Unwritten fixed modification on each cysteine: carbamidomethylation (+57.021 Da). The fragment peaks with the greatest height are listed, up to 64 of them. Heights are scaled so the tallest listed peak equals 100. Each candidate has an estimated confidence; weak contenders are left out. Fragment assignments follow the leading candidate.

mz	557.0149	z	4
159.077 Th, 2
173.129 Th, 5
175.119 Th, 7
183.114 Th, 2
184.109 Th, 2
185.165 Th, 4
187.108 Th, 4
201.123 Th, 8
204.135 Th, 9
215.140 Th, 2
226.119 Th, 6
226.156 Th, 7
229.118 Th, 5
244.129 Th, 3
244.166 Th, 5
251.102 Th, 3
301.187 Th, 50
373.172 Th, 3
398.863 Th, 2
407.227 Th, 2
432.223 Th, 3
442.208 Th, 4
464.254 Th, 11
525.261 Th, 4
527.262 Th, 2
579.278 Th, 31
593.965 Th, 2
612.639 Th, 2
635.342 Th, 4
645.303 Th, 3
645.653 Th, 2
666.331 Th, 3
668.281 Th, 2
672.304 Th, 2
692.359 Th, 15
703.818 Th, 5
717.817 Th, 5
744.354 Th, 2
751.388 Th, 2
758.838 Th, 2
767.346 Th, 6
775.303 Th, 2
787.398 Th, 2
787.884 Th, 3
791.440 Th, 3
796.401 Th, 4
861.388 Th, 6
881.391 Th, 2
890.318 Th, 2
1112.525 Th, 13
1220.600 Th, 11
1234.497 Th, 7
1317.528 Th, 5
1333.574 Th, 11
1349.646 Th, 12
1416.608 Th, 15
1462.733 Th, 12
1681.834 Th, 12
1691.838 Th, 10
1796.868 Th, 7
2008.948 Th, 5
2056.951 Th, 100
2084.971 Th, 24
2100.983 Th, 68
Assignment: no peptide assigned

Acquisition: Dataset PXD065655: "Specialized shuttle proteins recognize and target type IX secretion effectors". Source species: Flavobacterium johnsoniae. Experimental condition: strain: CJ1827 (streptomycin-resistant derivative of ATCC 17061); material: cell lysate; medium: Casitone Yeast Extract (CYE); extract: anti-GFP co-immunoprecipitation after DSSO cross-linking. Digested with trypsin. Tandem mass spectra were obtained on Q Exactive Plus. Peaks come from MaxQuant's processed lists, in which most multiply charged fragments are given as 1+.